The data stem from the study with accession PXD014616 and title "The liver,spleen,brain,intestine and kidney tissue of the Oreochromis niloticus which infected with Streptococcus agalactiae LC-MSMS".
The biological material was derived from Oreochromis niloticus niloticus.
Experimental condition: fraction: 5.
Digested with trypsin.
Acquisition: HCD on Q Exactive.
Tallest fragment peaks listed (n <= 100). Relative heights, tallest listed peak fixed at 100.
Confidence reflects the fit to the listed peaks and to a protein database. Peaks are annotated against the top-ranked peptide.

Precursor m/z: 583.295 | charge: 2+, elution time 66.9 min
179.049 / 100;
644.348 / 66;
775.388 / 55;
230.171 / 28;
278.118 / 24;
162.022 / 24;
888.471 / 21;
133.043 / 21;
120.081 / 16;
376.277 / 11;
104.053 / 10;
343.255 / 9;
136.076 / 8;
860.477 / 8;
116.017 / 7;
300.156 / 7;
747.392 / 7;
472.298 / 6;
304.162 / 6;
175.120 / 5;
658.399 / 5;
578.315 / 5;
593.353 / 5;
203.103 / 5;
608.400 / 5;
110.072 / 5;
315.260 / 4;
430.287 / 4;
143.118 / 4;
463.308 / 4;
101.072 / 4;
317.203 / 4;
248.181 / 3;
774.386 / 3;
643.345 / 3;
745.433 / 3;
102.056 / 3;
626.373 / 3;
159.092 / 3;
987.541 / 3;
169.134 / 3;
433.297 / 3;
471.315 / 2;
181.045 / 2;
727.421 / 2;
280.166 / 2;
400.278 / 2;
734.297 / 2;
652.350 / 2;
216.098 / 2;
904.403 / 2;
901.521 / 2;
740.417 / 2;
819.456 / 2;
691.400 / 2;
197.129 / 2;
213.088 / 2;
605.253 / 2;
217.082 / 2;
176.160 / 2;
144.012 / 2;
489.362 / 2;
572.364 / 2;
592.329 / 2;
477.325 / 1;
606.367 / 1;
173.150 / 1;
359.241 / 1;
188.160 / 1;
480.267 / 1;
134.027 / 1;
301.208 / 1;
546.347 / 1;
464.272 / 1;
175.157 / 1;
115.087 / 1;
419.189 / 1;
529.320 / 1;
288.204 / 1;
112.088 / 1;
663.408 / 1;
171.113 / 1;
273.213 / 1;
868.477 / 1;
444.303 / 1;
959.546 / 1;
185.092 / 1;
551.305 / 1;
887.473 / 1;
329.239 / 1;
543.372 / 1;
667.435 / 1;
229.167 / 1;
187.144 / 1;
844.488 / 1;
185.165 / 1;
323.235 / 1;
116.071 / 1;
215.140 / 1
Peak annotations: 179.049 y1, 644.348 b4, 775.388 b5, 230.171 cleaved tag, 278.118 y2, 888.471 b6, 133.043 imm C(cam), 104.053 imm M, 343.255 b1, 860.477 a6, 747.392 a5, 472.298 b2, 315.260 a1, 102.056 imm E, 987.541 b7, 529.320 b3, 444.303 a2, 959.546 a7
Proposed sequence: [TMT6plex]-IEGDMIVC[Carbamidomethyl]
How sure: confident, 99%
Matched intensity: 61%
Bonds covered: 7 of 7
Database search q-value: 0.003
Protein: Large ribosomal subunit protein uL18 (RPL5, A0A669B7B8)
Position in protein: 88-95